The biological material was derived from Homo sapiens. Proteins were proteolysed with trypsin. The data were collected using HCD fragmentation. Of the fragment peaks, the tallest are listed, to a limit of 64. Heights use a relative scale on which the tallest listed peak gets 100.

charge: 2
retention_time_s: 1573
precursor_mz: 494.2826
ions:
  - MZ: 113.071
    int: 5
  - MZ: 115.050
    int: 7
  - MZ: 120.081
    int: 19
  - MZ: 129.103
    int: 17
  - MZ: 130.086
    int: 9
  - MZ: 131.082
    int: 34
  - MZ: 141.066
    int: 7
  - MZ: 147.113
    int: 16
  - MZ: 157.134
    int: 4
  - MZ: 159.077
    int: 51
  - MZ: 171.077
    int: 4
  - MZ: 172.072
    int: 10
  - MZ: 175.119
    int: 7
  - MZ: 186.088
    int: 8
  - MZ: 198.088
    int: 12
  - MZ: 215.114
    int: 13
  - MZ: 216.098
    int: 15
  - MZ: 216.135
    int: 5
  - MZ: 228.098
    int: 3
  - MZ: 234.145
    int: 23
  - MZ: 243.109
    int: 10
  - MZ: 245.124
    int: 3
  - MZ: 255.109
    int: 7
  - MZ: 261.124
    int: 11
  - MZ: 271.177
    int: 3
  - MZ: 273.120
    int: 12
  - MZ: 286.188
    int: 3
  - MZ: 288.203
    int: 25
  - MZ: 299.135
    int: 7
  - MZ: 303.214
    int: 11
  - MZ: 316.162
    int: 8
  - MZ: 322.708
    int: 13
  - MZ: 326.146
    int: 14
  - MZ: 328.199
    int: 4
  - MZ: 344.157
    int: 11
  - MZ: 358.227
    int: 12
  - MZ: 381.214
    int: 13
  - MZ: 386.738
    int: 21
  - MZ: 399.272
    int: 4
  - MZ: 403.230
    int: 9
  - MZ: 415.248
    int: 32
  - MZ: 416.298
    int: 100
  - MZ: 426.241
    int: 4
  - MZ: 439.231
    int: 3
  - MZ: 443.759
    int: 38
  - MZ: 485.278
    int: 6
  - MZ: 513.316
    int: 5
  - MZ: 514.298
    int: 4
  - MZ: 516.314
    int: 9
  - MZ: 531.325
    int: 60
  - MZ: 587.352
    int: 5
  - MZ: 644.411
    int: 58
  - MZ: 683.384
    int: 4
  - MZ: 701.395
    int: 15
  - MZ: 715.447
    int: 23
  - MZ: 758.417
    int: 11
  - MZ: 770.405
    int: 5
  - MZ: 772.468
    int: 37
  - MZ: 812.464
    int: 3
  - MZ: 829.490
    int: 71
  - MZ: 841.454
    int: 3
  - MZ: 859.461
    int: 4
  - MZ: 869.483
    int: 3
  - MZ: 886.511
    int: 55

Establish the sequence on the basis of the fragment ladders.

The precursor sits at m/z 494.2826 with charge 2+, so the neutral mass is 986.551 Da.

From the C-terminus, the y series, with water plus one proton (19.018) as its origin:
y1 147.113: +128.095 = K
y2 303.214: +156.101 = R
y3 416.298: +113.084 = L/I
y4 531.325: +115.027 = D
y5 644.411: +113.086 = L/I
y6 715.447: +71.036 = A
y7 772.468: +57.021 = G
y8 829.490: +57.022 = G
y9 886.511: +57.021 = G
Gap between the last y ion and the whole peptide (MH+): 101.05 = T

b-ion ladder, read starting at the N-terminus, from a single proton (1.007):
b2 159.077: +158.070 = a gap that fits A + S, or G + T (order open)
b3 216.098: +57.021 = G
b4 273.120: +57.022 = G
b5 344.157: +71.037 = A
b 841.454: +497.297 = an open gap
Delta (MH+ - H2O - last b): 128.09 = K

Matched to TGGGALDLRK, 986.551 Da calc. Telling L from I takes more than these masses.

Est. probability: 99%
Annotation: 416.298 (y3); 829.490 (y8); 531.325 (y4); 644.411 (y5); 886.511 (y9); 159.077 (b2); 443.759 (y9^2); 772.468 (y7); 131.082 (a2); 415.248 (y8^2); 715.447 (y6); 386.738 (y7^2); 129.103 (y1-H2O); 147.113 (y1); 216.098 (b3); 326.146 (b5-H2O); 322.708 (y5^2); 273.120 (b4); 198.088 (b3-H2O); 358.227 (y6^2); 344.157 (b5); 303.214 (y2); 243.109 (internal-GGGA); 172.072 (internal-GGG); 130.086 (y1-NH3); 316.162 (a5); 186.088 (internal-GGA); 255.109 (b4-H2O); 141.066 (b2-H2O); 115.050 (internal-GG); 485.278 (precursor-H2O^2); 513.316 (y4-H2O); 399.272 (y3-NH3); 514.298 (y4-NH3); 286.188 (y2-NH3); 439.231 (b6-H2O); 869.483 (y9-NH3); 812.464 (y8-NH3); 245.124 (a4); 841.454 (b9)